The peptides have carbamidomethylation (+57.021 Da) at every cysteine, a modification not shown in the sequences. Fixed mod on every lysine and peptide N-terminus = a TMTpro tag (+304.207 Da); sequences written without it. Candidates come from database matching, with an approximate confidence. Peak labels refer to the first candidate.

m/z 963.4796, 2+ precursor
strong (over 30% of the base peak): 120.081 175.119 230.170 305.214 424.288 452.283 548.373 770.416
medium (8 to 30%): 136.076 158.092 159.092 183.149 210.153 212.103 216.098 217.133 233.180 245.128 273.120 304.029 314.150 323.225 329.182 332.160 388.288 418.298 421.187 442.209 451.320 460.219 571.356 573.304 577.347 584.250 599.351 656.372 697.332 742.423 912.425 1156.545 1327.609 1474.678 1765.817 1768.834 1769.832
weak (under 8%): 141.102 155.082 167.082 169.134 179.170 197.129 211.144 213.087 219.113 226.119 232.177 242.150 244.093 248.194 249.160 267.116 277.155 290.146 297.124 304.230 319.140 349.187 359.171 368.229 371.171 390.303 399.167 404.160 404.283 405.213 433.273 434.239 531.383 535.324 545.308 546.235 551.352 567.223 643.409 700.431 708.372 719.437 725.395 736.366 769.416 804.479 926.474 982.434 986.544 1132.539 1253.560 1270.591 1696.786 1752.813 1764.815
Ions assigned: y1 +R (175.119), y2 +D (290.146), y3 +M (421.187), y4 +Y (584.250), y5 +L (697.332), y7 +SQ (912.425), y9 +PF (1156.545), y10 +N (1270.591), y11 +G (1327.609), y12 +F (1474.678), b1 +F (452.283), b2 +F (599.351), b3 +G (656.372), b4 +N (770.416), y1-NH3 (158.092), y2-NH3 (273.120), y3-NH3 (404.160), y4-NH3 (567.223), y10-NH3 (1253.560), a1 (424.288), a2 (571.356), a4 (742.423), int(NP) (212.103), int(SQ) (216.098), int(PF-CO) (217.133), int(QL) (242.150), int(PF) (245.128), int(LY-CO) (249.160), int(LY) (277.155), int(PFS-H2O) (314.150), int(FGN) (319.140), int(SQL) (329.182), int(PFS) (332.160), int(NPF) (359.171), int(QLY) (405.213), int(PFSQ) (460.219), int(PFSQL) (573.304), int(PFSQLY) (736.366), immonium F (120.081), immonium Y (136.076), tag ion (305.214)
Best candidate: FFGNPFSQLYMDR (secure, 99%)
Modified residues: only the fixed ones
Molecular formula: C84[13C]7H129N19[15N]2O23S
Theoretical neutral mass: 1924.9466 Da
Bonds covered: 10 of 12
From protein: Aldo-keto reductase family 7 member A3 (Akr7a3, P38918)

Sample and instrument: Sample species: Rattus norvegicus. Conditions of this sample: strain: Wistar (RjHan:WI), male; material: liver; fraction: 1. The digest was prepared with trypsin. Data were collected with HCD fragmentation on Q Exactive HF.